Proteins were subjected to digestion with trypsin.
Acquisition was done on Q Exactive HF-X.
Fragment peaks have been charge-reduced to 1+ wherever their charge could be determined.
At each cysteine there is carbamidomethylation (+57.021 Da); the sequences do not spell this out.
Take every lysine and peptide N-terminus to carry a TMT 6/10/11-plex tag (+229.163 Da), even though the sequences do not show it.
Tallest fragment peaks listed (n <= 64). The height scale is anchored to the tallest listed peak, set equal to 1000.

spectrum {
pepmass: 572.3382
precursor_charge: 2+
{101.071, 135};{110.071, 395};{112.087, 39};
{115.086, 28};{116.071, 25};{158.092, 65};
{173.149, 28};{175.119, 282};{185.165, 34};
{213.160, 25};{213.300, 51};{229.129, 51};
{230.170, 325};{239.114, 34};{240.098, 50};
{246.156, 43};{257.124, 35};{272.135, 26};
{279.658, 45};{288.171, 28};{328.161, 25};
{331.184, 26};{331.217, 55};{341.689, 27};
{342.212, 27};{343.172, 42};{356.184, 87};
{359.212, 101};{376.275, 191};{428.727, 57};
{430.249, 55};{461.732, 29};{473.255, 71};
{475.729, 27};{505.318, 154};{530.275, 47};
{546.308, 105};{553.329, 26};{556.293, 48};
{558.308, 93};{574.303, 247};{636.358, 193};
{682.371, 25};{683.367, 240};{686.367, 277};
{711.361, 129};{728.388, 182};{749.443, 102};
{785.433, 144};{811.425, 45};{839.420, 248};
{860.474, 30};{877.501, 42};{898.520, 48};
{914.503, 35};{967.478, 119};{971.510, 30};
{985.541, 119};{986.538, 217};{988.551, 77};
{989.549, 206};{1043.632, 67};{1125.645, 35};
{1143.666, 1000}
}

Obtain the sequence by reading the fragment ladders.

The uncharged mass of the precursor at m/z 572.3382 (2+) is 1142.662 Da.

b series | from N-terminus | start H+ (1.007):
b1 359.212: +358.205 = E with the terminal +229.16
b2 430.249: +71.037 = A
b3 558.308: +128.059 = Q
b4 686.367: +128.059 = Q
b5 785.433: +99.066 = V
b6 898.520: +113.087 = L/I
From the final b ion to the full peptide (MH+, water subtracted): 227.14 = a gap (could be A + R, or L/I + N, or Q + V, in either order)

Together the steps give EAQQVL{227.14}, with each open stretch written as its mass. Leu and Ile weigh the same, so both are written L.

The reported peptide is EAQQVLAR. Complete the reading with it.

AR weighs 227.138, for the gap of 227.14.
The peptide's calculated mass is 1142.661 Da.

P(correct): 0.99
What each peak is: y1 = 175.119 | y2 = 246.156 | b1 = 359.212 | b2 = 430.249 | b3 = 558.308 | b4 = 686.367 | b5 = 785.433 | b6 = 898.520 | y1-NH3 = 158.092 | y2-NH3 = 229.129 | y3-NH3 = 342.212 | a1 = 331.217 | parent = 1143.666 | imm. Q = 101.071 | imm. R-NH3 = 112.087 | whole tag = 230.170